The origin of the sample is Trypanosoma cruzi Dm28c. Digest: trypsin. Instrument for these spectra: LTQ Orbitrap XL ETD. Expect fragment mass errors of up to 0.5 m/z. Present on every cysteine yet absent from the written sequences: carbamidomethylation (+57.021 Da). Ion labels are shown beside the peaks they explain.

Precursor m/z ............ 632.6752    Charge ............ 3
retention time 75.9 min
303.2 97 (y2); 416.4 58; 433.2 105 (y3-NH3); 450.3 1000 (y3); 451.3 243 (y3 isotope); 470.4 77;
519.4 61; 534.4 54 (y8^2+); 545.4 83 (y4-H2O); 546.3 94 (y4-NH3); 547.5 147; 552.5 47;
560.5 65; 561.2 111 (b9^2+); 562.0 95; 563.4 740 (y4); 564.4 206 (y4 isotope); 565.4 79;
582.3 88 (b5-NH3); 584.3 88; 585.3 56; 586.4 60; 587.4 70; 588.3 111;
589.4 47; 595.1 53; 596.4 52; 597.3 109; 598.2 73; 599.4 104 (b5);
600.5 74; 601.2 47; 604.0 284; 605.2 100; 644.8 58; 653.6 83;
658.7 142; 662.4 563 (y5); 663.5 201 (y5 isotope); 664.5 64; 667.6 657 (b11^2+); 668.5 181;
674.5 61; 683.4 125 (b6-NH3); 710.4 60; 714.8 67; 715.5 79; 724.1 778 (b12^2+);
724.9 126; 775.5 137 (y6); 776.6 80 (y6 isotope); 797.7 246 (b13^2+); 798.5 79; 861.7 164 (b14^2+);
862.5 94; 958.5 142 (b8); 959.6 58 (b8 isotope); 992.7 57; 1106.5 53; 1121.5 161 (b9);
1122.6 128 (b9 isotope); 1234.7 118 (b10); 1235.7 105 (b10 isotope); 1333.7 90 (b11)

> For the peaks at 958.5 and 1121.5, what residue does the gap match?
The difference is 163.0, which corresponds to tyrosine (Y), residue mass 163.1.

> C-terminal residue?
R = arginine.

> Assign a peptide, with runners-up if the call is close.
DLKELTEEYLVLFQR - firm

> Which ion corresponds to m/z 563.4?
m/z 563.4: y4, the last 4 residues (LFQR), charge 1+.

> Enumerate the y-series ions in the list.
y2, y3, y4, y5, y6 and y8.

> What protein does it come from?
pyruvate, phosphate dikinase (TCDM_00696, V5BBD4), residues 181 to 195.